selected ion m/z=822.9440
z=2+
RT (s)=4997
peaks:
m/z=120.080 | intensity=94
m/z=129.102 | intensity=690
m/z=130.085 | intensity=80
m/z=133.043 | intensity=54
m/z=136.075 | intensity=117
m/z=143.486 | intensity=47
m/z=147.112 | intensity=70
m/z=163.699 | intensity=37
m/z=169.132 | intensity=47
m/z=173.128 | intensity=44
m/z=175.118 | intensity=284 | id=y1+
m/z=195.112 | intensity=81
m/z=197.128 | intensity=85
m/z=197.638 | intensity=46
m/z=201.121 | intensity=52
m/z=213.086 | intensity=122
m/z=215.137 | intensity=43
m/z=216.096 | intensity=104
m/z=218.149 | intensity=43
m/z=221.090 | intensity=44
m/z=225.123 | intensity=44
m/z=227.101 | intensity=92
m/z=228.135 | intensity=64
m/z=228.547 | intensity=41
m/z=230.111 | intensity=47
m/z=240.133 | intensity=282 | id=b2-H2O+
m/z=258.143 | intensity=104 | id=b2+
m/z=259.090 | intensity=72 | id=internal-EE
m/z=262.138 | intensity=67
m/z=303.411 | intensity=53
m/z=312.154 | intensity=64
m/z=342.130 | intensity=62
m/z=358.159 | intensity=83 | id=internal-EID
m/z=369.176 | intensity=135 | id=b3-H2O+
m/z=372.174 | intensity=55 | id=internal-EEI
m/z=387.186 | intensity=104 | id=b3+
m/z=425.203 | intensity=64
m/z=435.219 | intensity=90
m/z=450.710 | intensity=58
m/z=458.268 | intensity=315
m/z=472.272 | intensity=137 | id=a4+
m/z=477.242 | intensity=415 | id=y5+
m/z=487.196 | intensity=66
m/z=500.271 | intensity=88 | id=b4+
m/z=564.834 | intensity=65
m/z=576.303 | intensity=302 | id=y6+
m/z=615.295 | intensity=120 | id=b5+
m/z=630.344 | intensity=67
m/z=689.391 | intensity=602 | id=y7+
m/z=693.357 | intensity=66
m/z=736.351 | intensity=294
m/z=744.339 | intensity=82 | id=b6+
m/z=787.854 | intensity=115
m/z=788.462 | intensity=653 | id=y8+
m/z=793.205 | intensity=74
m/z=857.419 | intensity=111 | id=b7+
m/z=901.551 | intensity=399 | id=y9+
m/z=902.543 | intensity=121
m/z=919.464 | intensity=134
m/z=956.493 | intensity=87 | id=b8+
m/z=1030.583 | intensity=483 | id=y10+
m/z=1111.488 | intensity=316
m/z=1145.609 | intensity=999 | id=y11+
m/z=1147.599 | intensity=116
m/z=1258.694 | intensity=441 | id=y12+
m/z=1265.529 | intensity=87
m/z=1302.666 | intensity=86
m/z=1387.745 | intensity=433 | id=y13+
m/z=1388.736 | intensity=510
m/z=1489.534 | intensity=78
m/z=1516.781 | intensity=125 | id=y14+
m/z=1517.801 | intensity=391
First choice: KEEIDEIVLVGGSTR [confident]
Modifications: none
Monoisotopic mass: 1643.8730 Da
Mass error: +0.3 ppm
Bond coverage: 11 of 14
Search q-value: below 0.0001
Measured neutral mass: 1643.873 Da

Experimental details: The biological material was derived from Mytilus edulis. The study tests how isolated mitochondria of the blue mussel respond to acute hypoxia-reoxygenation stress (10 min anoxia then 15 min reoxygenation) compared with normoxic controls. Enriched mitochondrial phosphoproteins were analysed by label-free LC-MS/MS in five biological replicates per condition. Recorded for this sample: material: digestive gland mitochondria; extract: phosphoprotein enrichment; treatment: normoxic control. Digestion of the proteins employed trypsin. Note that the instrument was Q Exactive.